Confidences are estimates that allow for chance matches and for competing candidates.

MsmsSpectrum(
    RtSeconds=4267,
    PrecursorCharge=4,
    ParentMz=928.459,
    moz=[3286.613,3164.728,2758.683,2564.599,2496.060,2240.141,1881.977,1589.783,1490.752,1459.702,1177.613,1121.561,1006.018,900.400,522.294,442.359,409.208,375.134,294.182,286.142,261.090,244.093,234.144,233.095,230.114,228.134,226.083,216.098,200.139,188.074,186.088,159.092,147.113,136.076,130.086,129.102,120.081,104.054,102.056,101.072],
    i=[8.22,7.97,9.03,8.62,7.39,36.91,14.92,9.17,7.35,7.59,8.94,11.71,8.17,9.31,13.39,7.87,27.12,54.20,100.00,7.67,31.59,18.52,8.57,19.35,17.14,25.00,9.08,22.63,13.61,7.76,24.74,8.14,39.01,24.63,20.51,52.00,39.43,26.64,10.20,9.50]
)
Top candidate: MENINANINTNEITQENYSDALREQLAVIDFK
Chance of being right: 90%
Alternatives: n/a
Mods: none | Share of listed intensity explained: 83% | Cleavages seen: 9 of 31 | From protein: CheR methyltransferase, SAM binding domain protein (cheR, A0A0B7GXL6) | Precursor neutral mass: 3709.807 Da
Peak annotations: 101.072 [Imm-Q] | 102.056 [Imm-E] | 104.054 [Imm-M] | 120.081 [Imm-F] | 129.102 [y1-H2O] | 130.086 [y1-NH3] | 136.076 [Imm-Y] | 147.113 [y1] | 186.088 [internal-NA] | 200.139 [internal-NI-CO] | 216.098 [internal-NT] | 226.083 [internal-EN-H2O] | 228.134 [internal-NI] | 230.114 [internal-TQ] | 233.095 [a2] | 244.093 [internal-EN] | 261.090 [b2] | 294.182 [y2] | 375.134 [b3] | 409.208 [y3] | 522.294 [y4] | 1006.018 [y17++] | 1881.977 [y16] | 2240.141 [y19]

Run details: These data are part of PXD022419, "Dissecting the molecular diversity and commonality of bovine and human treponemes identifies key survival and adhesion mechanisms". Experimental condition: material: cell pellet. The sample was digested using trypsin. What were the spectra measured on? Q Exactive.